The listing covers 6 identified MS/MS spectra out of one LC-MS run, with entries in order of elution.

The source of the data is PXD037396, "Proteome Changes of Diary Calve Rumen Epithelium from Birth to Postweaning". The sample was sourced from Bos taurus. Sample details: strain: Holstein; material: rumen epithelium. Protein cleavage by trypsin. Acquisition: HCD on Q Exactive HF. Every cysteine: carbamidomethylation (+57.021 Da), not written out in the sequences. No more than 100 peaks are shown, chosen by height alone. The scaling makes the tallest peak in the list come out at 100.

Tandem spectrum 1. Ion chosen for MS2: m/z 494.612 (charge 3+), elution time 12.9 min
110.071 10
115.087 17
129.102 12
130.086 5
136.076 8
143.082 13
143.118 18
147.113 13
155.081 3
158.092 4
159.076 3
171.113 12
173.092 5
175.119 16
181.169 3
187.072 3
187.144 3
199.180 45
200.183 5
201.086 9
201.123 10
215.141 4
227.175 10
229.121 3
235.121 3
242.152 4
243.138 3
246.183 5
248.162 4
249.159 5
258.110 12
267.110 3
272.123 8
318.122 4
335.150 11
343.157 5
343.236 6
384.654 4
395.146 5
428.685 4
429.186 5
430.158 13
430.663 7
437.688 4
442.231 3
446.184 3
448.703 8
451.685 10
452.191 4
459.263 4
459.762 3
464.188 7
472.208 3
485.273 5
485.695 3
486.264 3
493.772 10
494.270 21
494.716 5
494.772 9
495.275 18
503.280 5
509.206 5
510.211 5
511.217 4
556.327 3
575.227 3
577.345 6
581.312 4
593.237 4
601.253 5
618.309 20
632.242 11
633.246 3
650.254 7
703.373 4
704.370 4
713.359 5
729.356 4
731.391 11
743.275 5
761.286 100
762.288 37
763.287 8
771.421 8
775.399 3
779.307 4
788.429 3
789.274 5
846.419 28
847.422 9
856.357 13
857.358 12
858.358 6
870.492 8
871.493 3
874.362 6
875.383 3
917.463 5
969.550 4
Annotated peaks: 110.071: immonium H | 129.102: y_1-H2O | 130.086: y_1-NH3 | 143.118: a_2 | 147.113: y_1 | 171.113: b_2 | 242.152: b_3 | 246.183: y_2 | 343.236: y_3 | 442.231: b_5 | 556.327: y_11++ | 577.345: y_5 | 771.421: y_7 | 870.492: y_8 | 871.493: y_8 isotope | 969.550: y_9
Proposed sequence: AVAEAAVVGHPHPVK - 0.90
Mods: none
Matched intensity: 14%
Bond coverage: 11 of 14

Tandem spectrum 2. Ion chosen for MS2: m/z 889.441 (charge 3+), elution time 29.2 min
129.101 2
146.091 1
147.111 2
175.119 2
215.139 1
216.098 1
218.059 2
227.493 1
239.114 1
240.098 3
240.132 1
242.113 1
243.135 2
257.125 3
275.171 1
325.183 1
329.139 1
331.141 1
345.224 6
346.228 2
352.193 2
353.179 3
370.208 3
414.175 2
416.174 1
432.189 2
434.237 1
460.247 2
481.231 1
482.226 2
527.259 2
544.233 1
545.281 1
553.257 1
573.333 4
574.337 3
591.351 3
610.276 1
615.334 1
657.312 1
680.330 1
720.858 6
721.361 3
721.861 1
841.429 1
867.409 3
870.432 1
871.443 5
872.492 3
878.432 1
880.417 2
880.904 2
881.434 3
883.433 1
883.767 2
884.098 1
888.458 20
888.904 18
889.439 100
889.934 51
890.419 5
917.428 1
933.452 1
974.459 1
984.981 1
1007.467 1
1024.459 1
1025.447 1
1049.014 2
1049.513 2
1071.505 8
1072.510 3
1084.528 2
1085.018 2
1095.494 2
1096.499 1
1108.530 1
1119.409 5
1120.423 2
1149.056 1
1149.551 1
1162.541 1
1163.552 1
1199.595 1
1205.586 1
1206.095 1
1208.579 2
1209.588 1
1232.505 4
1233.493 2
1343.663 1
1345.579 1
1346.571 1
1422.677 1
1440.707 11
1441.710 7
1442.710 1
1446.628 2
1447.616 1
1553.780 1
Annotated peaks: 129.101: y_1-H2O | 147.111: y_1 | 215.139: int(LE-CO) | 216.098: int(SQ) | 239.114: b_2-H2O | 240.098: b_2-NH3 | 242.113: int(PGS) | 243.135: int(LE) | 257.125: b_2 | 352.193: b_3-H2O | 353.179: b_3-NH3 | 370.208: b_3 | 416.174: int(ASQE) | 434.237: y_3 | 481.231: b_4-H2O | 482.226: b_4-NH3 | 527.259: y_10-H2O++ | 545.281: y_4-H2O | 553.257: b_5-NH3 | 610.276: b_6-NH3 | 680.330: b_7-H2O | 720.858: y_14++ | 721.361: y_14++ isotope | 721.861: y_14++ 2nd isotope | 883.433: parent-H2O+++ | 883.767: parent-H2O+++ isotope | 884.098: parent-H2O+++ 2nd isotope | 889.439: parent+++ | 917.428: y_8 | 974.459: y_9 | 984.981: y_19++ | 1024.459: b_10-H2O | 1025.447: b_10-NH3 | 1049.014: y_21++ | 1049.513: y_21++ isotope | 1071.505: y_10 | 1072.510: y_10 isotope | 1084.528: y_22++ | 1095.494: b_11-H2O | 1096.499: b_11-H2O isotope | 1108.530: b_23-NH3++ | 1149.056: y_23++ | 1149.551: y_23++ isotope | 1199.595: y_11 | 1205.586: y_24++ | 1206.095: y_24++ isotope | 1208.579: b_12-H2O | 1209.588: b_12-H2O isotope | 1343.663: y_13 | 1422.677: y_14-H2O | 1440.707: y_14 | 1441.710: y_14 isotope | 1442.710: y_14 2nd isotope | 1553.780: y_15
Proposed sequence: QQLEAGASQEALPGSKPGPGAEETWK - 0.99
Mods: none
Matched intensity: 54%
Bond coverage: 14 of 25
Protein's organism: Bos taurus

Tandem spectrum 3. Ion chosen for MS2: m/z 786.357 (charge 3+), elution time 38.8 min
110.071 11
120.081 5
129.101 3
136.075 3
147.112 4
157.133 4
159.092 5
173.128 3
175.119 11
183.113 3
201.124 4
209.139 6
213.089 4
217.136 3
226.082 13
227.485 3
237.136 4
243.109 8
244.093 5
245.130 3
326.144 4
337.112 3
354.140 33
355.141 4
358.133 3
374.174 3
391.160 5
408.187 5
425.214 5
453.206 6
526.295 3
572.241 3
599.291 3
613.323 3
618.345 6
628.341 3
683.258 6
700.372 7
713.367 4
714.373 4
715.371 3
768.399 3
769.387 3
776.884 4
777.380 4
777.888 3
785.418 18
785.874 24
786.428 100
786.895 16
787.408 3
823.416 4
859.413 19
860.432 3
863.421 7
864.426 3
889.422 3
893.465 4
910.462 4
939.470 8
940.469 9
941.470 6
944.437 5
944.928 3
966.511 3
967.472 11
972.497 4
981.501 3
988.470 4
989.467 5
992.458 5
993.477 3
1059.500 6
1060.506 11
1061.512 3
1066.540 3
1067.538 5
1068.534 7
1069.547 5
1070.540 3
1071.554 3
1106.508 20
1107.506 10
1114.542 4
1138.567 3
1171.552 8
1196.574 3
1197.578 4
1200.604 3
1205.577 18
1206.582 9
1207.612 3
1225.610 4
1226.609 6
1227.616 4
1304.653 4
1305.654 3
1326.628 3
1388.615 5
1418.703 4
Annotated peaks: 110.071: immonium H | 129.101: y_1-H2O | 136.075: immonium Y | 147.112: y_1 | 226.082: b_2 | 326.144: a_3 | 337.112: b_3-NH3 | 354.140: b_3 | 355.141: b_3 isotope | 358.133: int(QDN) | 425.214: a_4 | 453.206: b_4 | 526.295: y_4 | 613.323: y_5 | 700.372: y_6 | 863.421: y_7 | 864.426: y_7 isotope | 944.437: y_16-NH3++ | 992.458: y_8 | 993.477: y_17-H2O++ | 1106.508: y_9 | 1107.506: y_9 isotope | 1205.577: y_10 | 1206.582: y_10 isotope | 1304.653: y_11 | 1305.654: y_11 isotope | 1418.703: y_12
Proposed sequence: [Gln->pyro-Glu]-QNQVQDNENVVNEYSSHLEK - 0.99
Mods: cyclisation to pyroglutamate on the N-terminus
Matched intensity: 29%
Bond coverage: 13 of 19
Protein's organism: Bos taurus
Likely also present: AIGCGFGSSGGSSSTIK, charge 2, m/z 786.87; its peaks: 823.416: y_9 | 967.472: y_11 | 1114.542: y_12 | 1171.552: y_13 | 1388.615: y_15

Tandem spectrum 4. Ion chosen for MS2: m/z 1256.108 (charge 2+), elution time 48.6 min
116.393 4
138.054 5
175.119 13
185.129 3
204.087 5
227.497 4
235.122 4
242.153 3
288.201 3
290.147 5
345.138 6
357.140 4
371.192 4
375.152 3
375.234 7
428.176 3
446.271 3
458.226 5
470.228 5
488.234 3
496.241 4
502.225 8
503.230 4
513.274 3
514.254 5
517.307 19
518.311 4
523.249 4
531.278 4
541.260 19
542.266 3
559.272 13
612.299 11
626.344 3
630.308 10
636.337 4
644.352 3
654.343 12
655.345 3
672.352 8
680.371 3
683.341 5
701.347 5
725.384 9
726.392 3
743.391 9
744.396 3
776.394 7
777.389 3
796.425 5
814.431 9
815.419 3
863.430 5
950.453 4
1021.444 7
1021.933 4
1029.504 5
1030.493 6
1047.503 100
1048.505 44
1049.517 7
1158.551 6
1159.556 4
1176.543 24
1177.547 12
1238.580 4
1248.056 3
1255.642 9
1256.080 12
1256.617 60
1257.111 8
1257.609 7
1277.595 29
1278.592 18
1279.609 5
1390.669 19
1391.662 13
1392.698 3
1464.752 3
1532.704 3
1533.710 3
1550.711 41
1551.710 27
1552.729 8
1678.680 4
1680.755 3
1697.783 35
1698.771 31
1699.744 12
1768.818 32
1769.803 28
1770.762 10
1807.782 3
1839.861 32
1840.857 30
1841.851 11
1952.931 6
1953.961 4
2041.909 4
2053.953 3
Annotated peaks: 175.119: y_1 | 185.129: b_2 | 288.201: y_2 | 290.147: int(AAF) | 345.138: int(ASGE) | 375.152: int(SGET) | 375.234: y_3 | 446.271: y_4 | 458.226: b_5 | 517.307: y_5 | 518.311: y_5 isotope | 531.278: a_6 | 541.260: b_6-H2O | 542.266: b_6-H2O isotope | 559.272: b_6 | 630.308: y_13-H2O++ | 654.343: b_7-H2O | 655.345: b_7-H2O isotope | 672.352: b_7 | 701.347: y_7-H2O | 725.384: b_8-H2O | 726.392: b_8-H2O isotope | 743.391: b_8 | 744.396: b_8 isotope | 776.394: y_8 | 796.425: b_9-H2O | 814.431: b_9 | 863.430: y_9 | 950.453: y_10 | 1029.504: y_11-H2O | 1030.493: y_11-NH3 | 1047.503: y_11 | 1048.505: y_11 isotope | 1049.517: y_11 2nd isotope | 1158.551: y_12-H2O | 1159.556: y_12-H2O isotope | 1176.543: y_12 | 1177.547: y_12 isotope | 1277.595: y_13 | 1278.592: y_13 isotope | 1390.669: y_14 | 1391.662: y_14 isotope | 1532.704: y_15-H2O | 1533.710: y_15-NH3 | 1550.711: y_15 | 1551.710: y_15 isotope | 1697.783: y_16 | 1768.818: y_17 | 1839.861: y_18 | 1840.857: y_18 isotope | 1841.851: y_18 2nd isotope | 1952.931: y_19 | 2053.953: y_20
Proposed sequence: LASGETIAAFCLTEPSSGSDAASIR - 0.99
Mods: only the fixed ones
Matched intensity: 68%
Bond coverage: 19 of 24
Protein's organism: Bos taurus

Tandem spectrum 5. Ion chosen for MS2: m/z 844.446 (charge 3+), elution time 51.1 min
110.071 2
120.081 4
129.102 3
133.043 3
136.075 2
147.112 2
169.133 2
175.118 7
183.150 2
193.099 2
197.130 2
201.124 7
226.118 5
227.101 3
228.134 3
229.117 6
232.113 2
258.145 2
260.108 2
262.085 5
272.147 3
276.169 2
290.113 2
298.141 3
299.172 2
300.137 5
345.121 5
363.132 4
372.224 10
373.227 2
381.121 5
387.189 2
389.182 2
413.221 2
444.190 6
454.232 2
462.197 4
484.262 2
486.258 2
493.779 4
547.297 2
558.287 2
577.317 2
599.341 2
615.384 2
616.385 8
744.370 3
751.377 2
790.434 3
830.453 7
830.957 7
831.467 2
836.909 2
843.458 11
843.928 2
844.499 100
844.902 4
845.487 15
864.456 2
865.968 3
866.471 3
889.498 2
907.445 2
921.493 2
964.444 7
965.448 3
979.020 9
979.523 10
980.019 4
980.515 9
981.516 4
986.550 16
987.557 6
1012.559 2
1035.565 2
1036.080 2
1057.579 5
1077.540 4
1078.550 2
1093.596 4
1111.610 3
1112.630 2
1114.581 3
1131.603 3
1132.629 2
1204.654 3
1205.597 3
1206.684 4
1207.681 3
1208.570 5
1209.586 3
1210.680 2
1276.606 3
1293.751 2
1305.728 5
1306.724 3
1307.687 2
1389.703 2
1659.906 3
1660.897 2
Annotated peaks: 110.071: immonium H | 133.043: immonium C(cam) | 175.118: y_1 | 262.085: b_2 | 276.169: y_2 | 298.141: int(PEA) | 345.121: b_3-H2O | 363.132: b_3 | 413.221: y_7-H2O++ | 444.190: b_4-H2O | 462.197: b_4 | 547.297: y_9++ | 830.453: y_14++ | 830.957: y_14++ isotope | 865.968: y_15++ | 866.471: y_15++ isotope | 921.493: y_16-H2O++ | 979.020: y_17++ | 979.523: y_17++ isotope | 980.019: y_17++ 2nd isotope | 980.515: y_17++ 3rd isotope | 1035.565: y_18++ | 1093.596: y_9 | 1206.684: y_10 | 1207.681: y_10 isotope | 1208.570: b_11-H2O | 1305.728: y_11 | 1306.724: y_11 isotope | 1659.906: y_14 | 1660.897: y_14 isotope
Proposed sequence: TCTVIPEAPQEVLLHPIVEETR - 0.99
Mods: only the fixed ones
Matched intensity: 27%
Bond coverage: 11 of 21
Protein's organism: Bos taurus

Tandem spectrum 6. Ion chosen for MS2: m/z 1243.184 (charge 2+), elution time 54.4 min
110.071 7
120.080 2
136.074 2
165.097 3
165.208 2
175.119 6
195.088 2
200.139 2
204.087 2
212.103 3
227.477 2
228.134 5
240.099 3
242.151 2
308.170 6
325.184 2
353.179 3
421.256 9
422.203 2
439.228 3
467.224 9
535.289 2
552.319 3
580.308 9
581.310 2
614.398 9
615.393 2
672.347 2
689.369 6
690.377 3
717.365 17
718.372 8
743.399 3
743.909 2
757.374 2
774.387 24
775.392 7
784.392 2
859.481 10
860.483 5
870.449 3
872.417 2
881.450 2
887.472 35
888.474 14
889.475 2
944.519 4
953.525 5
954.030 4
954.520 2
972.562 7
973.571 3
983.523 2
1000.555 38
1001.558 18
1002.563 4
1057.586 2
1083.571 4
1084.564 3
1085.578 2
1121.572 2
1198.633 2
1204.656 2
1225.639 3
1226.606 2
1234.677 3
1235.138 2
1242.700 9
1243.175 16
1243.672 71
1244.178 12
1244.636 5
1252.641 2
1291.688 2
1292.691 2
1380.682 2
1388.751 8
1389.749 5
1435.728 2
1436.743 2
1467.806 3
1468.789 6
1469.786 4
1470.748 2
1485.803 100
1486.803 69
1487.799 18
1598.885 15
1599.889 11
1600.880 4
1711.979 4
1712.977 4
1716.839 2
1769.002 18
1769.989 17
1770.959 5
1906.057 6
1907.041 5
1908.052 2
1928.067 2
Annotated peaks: 110.071: immonium H | 120.080: immonium F | 175.119: y_1 | 195.088: int(HG) | 200.139: int(LN-CO) | 212.103: a_2 | 228.134: int(LN) | 240.099: b_2 | 242.151: int(QL) | 308.170: int(IHG) | 325.184: a_3 | 353.179: b_3 | 421.256: int(IHGL) | 439.228: a_4 | 467.224: b_4 | 580.308: b_5 | 581.310: b_5 isotope | 614.398: y_5 | 689.369: a_6 | 690.377: a_6 isotope | 717.365: b_6 | 718.372: b_6 isotope | 743.399: y_13++ | 757.374: b_7-NH3 | 774.387: b_7 | 775.392: b_7 isotope | 859.481: a_8 | 860.483: a_8 isotope | 870.449: b_8-NH3 | 887.472: b_8 | 888.474: b_8 isotope | 889.475: b_8 2nd isotope | 944.519: y_8 | 953.525: y_17++ | 954.030: y_17++ isotope | 972.562: a_9 | 973.571: a_9 isotope | 983.523: b_9-NH3 | 1000.555: b_9 | 1001.558: b_9 isotope | 1002.563: b_9 2nd isotope | 1057.586: y_9 | 1204.656: y_10 | 1234.677: parent-NH3++ | 1243.175: parent++ | 1291.688: y_11 | 1292.691: y_11 isotope | 1388.751: y_12 | 1389.749: y_12 isotope | 1467.806: y_13-H2O | 1468.789: y_13-NH3 | 1469.786: y_13-NH3 isotope | 1485.803: y_13 | 1486.803: y_13 isotope | 1487.799: y_13 2nd isotope | 1598.885: y_14 | 1599.889: y_14 isotope | 1600.880: y_14 2nd isotope | 1711.979: y_15 | 1712.977: y_15 isotope | 1769.002: y_16 | 1906.057: y_17
Proposed sequence: [Gln->pyro-Glu]-QQLNIHGLLPPSFISQDVQVLR - 0.99
Mods: cyclisation to pyroglutamate on the N-terminus
Matched intensity: 76%
Bond coverage: 15 of 21
Protein's organism: Bos taurus